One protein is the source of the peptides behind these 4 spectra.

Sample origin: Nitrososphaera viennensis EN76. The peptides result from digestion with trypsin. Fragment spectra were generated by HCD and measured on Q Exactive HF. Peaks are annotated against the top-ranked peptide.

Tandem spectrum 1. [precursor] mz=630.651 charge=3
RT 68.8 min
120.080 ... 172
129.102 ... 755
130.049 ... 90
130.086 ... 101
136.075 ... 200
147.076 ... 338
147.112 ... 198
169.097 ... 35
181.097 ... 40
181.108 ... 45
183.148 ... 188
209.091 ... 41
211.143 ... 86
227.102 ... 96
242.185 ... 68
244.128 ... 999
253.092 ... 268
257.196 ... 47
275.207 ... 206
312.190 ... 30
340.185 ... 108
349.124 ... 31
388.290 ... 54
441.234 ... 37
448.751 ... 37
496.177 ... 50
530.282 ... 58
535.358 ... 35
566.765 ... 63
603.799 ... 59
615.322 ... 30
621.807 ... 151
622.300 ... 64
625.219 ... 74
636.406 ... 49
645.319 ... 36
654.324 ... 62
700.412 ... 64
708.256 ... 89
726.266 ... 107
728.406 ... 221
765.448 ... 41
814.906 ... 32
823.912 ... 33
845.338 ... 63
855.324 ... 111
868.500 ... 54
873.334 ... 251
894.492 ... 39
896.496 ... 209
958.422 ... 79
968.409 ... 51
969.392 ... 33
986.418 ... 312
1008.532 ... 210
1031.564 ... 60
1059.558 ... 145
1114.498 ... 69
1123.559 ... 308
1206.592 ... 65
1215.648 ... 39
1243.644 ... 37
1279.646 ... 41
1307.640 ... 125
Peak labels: 147.08: y1+ | 244.13: y2+ | 615.32: b5+ | 728.41: b6+ | 896.50: b8+ | 448.75: b8++ | 1059.56: b9+ | 530.28: b9++ | 1206.59: b10+ | 603.80: b10++ | 1307.64: b11+ | 654.32: b11++ | 823.91: b14++ | 130.05: y1-NH3+ | 227.10: y2-NH3+ | 1243.64: b11-CH4SO+ | 645.32: b11-H2O++ | 814.91: b14-H2O++ | 700.41: a6+ | 868.50: a8+ | 1031.56: a9+ | 1279.65: a11+ | 312.19: int PTL | 340.19: int PIE | 441.23: int TPIE | 136.08: immonium Y
Proposed peptide: YPRPTLPAYM[Oxidation]TPIEPQ - 99%

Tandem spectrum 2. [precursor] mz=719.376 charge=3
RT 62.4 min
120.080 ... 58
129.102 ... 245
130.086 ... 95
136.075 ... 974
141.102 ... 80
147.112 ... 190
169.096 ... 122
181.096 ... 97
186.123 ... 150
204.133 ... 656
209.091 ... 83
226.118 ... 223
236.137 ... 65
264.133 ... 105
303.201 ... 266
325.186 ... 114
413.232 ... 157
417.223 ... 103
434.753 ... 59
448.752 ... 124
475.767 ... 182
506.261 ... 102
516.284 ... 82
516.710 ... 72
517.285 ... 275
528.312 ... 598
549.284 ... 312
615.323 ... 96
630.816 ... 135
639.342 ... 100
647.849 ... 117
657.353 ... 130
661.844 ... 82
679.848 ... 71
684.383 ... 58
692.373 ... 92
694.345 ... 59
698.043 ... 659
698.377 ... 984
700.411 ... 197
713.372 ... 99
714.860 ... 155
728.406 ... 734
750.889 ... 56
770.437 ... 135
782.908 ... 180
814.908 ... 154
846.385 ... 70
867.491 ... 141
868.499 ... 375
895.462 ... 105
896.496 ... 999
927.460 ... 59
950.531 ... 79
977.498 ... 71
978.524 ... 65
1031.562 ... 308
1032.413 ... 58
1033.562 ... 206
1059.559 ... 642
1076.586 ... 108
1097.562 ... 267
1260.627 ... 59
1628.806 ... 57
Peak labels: 147.11: y1+ | 204.13: y2+ | 303.20: y3+ | 528.31: y5+ | 657.35: y6+ | 770.44: y7+ | 867.49: y8+ | 950.53: y9+ | 475.77: y9++ | 1097.56: y10+ | 549.28: y10++ | 1260.63: y11+ | 630.82: y11++ | 714.86: y13++ | 417.22: b3+ | 615.32: b5+ | 728.41: b6+ | 413.23: b7++ | 896.50: b8+ | 448.75: b8++ | 1059.56: b9+ | 1628.81: b14+ | 814.91: b14++ | 927.46: b16++ | 129.10: y1-H2O+ | 130.09: y1-NH3+ | 186.12: y2-H2O+ | 639.34: y6-H2O+ | 1033.56: y10-CH4SO+ | 517.29: y10-CH4SO++ | 700.41: a6+ | 868.50: a8+ | 1031.56: a9+ | 698.04: parent-CH4SO+++ | 713.37: parent-H2O+++ | 141.10: int PA-CO | 169.10: int PA | 181.10: int T[Dehydrated]P | 226.12: int PQ | 325.19: int PQV | 136.08: immonium Y | 698.38: parent-CH4SO+++ iso1
Proposed peptide: YPRPTLPAYM[Oxidation]T[Dehydrated]PIEPQVGK - 90%

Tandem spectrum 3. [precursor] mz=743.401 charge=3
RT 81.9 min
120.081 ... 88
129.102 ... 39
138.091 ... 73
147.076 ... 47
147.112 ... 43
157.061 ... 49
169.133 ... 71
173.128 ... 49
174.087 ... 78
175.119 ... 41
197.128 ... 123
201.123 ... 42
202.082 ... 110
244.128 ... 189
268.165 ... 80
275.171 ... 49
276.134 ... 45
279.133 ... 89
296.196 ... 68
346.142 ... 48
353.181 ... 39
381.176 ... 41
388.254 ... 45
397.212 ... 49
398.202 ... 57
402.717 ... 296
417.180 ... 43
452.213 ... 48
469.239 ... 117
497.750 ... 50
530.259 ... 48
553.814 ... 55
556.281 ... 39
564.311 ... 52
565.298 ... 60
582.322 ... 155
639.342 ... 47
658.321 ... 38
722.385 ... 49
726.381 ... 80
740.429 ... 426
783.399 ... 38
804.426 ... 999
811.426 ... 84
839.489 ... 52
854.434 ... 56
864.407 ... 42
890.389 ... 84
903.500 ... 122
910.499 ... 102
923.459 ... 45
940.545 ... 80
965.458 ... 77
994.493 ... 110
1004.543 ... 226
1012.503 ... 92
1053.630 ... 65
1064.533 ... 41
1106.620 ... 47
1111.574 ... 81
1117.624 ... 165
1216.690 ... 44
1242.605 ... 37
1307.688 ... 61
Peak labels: 147.11: y1+ | 275.17: y3+ | 138.09: y3++ | 388.25: y4+ | 804.43: y8+ | 402.72: y8++ | 903.50: y9+ | 1004.54: y10+ | 1117.62: y11+ | 1216.69: y12+ | 202.08: b2+ | 398.20: b4+ | 469.24: b5+ | 582.32: b6+ | 639.34: b7+ | 726.38: b8+ | 783.40: b9+ | 854.43: b10+ | 1012.50: b12+ | 1111.57: b13+ | 129.10: y1-H2O+ | 201.12: y2-NH3+ | 740.43: y8-CH4SO+ | 940.55: y10-CH4SO+ | 1053.63: y11-CH4SO+ | 381.18: b4-NH3+ | 452.21: b5-NH3+ | 564.31: b6-H2O+ | 565.30: b6-NH3+ | 923.46: b11-H2O+ | 994.49: b12-H2O+ | 1307.69: b15-H2O+ | 174.09: a2+ | 169.13: int PV-CO | 197.13: int PV | 268.17: int PVA | 346.14: int PM[Oxidation]T | 417.18: int PM[Oxidation]TA | 530.26: int PM[Oxidation]TAL
Proposed peptide: NSPVALGSGASAVLTVPM[Oxidation]TALGAK - 98%

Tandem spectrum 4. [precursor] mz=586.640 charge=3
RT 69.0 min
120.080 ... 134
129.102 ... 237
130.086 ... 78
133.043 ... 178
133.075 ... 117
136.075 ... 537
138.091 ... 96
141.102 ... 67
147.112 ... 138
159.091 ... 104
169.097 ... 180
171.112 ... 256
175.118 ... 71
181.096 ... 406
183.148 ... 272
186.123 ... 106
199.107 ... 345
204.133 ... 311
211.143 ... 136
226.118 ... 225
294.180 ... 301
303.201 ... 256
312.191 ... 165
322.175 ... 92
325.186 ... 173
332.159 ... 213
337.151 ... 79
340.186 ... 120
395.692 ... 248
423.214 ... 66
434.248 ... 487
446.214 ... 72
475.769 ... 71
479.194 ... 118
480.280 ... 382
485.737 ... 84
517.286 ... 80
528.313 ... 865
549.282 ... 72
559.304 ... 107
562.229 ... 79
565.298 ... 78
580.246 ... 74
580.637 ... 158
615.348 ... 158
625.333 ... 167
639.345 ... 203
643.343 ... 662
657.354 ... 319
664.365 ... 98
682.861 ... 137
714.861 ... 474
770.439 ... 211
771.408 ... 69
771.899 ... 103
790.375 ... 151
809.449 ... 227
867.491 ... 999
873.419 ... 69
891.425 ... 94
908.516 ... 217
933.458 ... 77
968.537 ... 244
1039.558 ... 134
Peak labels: 147.11: y1+ | 204.13: y2+ | 303.20: y3+ | 528.31: y5+ | 657.35: y6+ | 770.44: y7+ | 867.49: y8+ | 434.25: y8++ | 968.54: y9+ | 199.11: b2+ | 312.19: b3+ | 480.28: b5+ | 643.34: b6+ | 790.38: b7+ | 891.43: b8+ | 129.10: y1-H2O+ | 130.09: y1-NH3+ | 186.12: y2-H2O+ | 639.35: y6-H2O+ | 475.77: y9-H2O++ | 549.28: y10-H2O++ | 714.86: y13-H2O++ | 771.41: y14-H2O++ | 771.90: y14-NH3++ | 181.10: b2-H2O+ | 294.18: b3-H2O+ | 625.33: b6-H2O+ | 873.42: b8-H2O+ | 171.11: a2+ | 615.35: a6+ | 580.64: parent-H2O+++ | 141.10: int PA-CO | 169.10: int PA | 183.15: int LP-CO | 211.14: int LP | 226.12: int PQ | 322.18: int PIE-H2O | 325.19: int PQV | 332.16: int PAY | 340.19: int PIE | 479.19: int PAYM[Oxidation] | 565.30: int PIEPQ | 664.37: int PIEPQV | 136.08: immonium Y
Proposed peptide: PTLPAYM[Oxidation]TPIEPQVGK - 99%

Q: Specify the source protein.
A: Ammonia-monooxygenase subunit A (amoA, F4N9Y5).

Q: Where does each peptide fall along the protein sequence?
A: YPRPTLPAYMTPIEPQ (156-171), YPRPTLPAYMTPIEPQVGK (156-174), PTLPAYMTPIEPQVGK (159-174), NSPVALGSGASAVLTVPMTALGAK (177-200).

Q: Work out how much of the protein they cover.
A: The peptides include 43 of the 216 residues of the protein (20%).